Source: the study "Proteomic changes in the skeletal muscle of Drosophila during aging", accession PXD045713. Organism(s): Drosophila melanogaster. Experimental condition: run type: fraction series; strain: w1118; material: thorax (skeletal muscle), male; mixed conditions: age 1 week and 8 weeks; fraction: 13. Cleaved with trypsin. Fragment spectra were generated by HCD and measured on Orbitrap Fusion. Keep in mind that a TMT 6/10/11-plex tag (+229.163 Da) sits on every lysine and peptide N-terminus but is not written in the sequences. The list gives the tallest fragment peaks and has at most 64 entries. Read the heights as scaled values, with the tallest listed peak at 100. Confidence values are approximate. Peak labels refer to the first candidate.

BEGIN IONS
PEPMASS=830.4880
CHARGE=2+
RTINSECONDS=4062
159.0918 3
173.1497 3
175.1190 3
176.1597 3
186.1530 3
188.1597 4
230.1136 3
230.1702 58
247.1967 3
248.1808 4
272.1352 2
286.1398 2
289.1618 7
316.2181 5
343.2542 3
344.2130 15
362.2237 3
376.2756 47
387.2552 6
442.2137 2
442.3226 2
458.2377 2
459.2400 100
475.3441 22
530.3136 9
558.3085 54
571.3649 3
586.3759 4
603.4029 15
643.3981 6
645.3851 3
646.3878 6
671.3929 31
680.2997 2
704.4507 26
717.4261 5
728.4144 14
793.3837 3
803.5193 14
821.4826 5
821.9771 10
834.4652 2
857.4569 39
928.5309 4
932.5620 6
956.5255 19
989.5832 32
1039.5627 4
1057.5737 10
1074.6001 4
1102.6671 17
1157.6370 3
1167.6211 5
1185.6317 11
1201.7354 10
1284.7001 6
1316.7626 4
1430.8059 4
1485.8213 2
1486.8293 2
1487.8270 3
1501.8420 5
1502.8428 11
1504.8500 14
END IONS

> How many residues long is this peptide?
It contains 11 residues.

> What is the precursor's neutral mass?
Using (m/z − 1.00728) × 2, the mass is 1658.961 Da.

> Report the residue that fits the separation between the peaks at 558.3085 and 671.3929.
The spacing of 113.0844 matches leucine or isoleucine (L/I), whose residue mass is 113.0841.

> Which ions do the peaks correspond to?
376.2756 = y1 +K, 475.3441 = y2 +V, 603.4029 = y3 +Q, 704.4507 = y4 +T, 803.5193 = y5 +V, 932.5620 = y6 +E, 989.5832 = y7 +G, 1102.6671 = y8 +I, 1201.7354 = y9 +V, 1316.7626 = y10 +D, 344.2130 = b1 +N, 459.2400 = b2 +D, 558.3085 = b3 +V, 671.3929 = b4 +I, 728.4144 = b5 +G, 857.4569 = b6 +E, 956.5255 = b7 +V, 1057.5737 = b8 +T, 1185.6317 = b9 +Q, 1284.7001 = b10 +V, 586.3759 = y3-NH3, 442.2137 = b2-NH3, 1039.5627 = b8-H2O, 1167.6211 = b9-H2O, 316.2181 = a1, 530.3136 = a3, 643.3981 = a4, 928.5309 = a7, 1157.6370 = a9, 821.4826 = prec-H2O²⁺, 821.9771 = prec-NH3²⁺, 230.1136 = internal TQ, 286.1398 = internal GEV, 230.1702 = cleaved tag

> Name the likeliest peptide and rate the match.
#1 NDVIGEVTQVK: confident

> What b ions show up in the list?
b1, b2, b3, b4, b5, b6, b7, b8, b9 and b10.